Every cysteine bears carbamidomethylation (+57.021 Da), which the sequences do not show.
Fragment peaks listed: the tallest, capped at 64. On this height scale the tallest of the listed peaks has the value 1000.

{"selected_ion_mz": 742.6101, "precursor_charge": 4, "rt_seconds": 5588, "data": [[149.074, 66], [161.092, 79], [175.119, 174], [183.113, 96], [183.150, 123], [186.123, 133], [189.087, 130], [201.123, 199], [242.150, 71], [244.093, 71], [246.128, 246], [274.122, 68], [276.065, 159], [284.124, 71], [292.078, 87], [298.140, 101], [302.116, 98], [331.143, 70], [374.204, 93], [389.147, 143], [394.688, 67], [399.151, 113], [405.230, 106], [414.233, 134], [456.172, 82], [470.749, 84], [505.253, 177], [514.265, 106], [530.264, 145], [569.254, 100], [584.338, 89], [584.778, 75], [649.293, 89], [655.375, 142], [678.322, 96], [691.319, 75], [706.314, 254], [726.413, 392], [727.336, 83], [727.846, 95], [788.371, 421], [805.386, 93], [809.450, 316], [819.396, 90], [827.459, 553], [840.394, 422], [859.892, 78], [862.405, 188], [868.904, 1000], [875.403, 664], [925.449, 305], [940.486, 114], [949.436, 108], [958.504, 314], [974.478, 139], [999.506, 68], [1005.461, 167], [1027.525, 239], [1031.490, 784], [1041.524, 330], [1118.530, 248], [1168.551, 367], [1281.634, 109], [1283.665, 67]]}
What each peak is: y1 +R = 175.119, y4 +CAV = 505.253, y6 +GE = 691.319, y7 +P = 788.371, y7^2+ = 394.688, y8 +S = 875.403, y9 +V = 974.478, y10 +G = 1031.490, y11 +H = 1168.551, y11^2+ = 584.778, y12 +L = 1281.634, y14^2+ +GD = 727.336, y16^2+ +PE = 840.394, y17^2+ +G = 868.904, y18^2+ +I = 925.449, y19^2+ +C = 1005.461, b2 +TS = 189.087, b4 +GK = 374.204, b6 +PI = 584.338, b7 +A = 655.375, b8 +A = 726.413, b9 +T = 827.459, b9^2+ = 414.233, b10 +M = 958.504, b11 +C = 1118.530, y17-H2O^2+ = 859.892, b9-H2O = 809.450, b9-H2O^2+ = 405.230, b10-H2O = 940.486, b10-H2O^2+ = 470.749, a2 = 161.092, int(GK) = 186.123, int(CI-CO) = 246.128, int(CI) = 274.122, int(GPE) = 284.124, int(MC) = 292.078, int(CIG) = 331.143, int(PEGD) = 399.151, int(PEGDLH) = 649.293
Assignment: TSGKPIAATMCIGPEGDLHGVSPGECAVR, probability 99%
Chemical formula: C123H203N37O42S3 | Bond coverage: 20 of 28 | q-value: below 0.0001 | Measured neutral mass: 2966.411 Da

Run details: Material from Rattus norvegicus was analysed. Conditions of this sample: strain: Sprague-Dawley; material: liver; treatment: none (standard diet alone); dose: 0 mg/kg body weight; medium: standard diet; time: 12 weeks. Enzymatic digestion was performed using trypsin. Spectra were recorded on Q Exactive using HCD fragmentation.